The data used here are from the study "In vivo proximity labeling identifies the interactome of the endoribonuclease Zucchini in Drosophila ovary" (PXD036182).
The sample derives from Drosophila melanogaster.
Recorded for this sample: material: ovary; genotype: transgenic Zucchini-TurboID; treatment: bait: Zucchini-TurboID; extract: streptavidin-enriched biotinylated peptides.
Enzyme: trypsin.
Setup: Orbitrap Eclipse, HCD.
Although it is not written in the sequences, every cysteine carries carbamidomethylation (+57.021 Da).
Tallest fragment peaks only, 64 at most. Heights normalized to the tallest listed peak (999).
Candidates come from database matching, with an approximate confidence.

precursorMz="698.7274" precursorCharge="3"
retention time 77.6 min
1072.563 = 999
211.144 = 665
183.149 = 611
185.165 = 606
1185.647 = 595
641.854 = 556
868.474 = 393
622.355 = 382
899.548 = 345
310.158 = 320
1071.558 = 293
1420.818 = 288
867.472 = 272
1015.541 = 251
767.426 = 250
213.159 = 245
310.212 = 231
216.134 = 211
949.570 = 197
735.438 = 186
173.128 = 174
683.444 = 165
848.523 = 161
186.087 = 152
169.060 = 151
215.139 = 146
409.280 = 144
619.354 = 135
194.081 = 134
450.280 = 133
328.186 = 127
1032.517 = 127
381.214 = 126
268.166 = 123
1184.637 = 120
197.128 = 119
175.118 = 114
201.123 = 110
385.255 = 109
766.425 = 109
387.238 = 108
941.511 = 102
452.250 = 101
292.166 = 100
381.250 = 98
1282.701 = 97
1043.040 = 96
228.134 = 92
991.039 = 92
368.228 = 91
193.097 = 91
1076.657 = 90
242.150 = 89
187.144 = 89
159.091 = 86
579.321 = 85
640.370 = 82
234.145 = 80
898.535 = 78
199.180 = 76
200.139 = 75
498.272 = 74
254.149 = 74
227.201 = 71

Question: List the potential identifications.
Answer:
- IVDMSKPFNITLLGLAFSK	almost certain, 99%

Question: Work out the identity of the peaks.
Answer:
234.145,y2+
381.214,y3+
452.250,y4+
622.355,y6+
735.438,y7+
848.523,y8+
949.570,y9+
1420.818,y13+
941.511,y17++
991.039,y18++
213.159,b2+
328.186,b3+
1032.517,b9+
216.134,y2-H2O+
185.165,a2+
242.150,internal GLA
Probably mixed in: LPLGFTFSFPLR/2 at m/z 697.90, with y1+ 175.118, b2+ 211.144, b4+ 381.250, y3+ 385.255, y5+ 619.354, y6+ 766.425, y7+ 867.472, y9+ 1071.558, y10+ 1184.637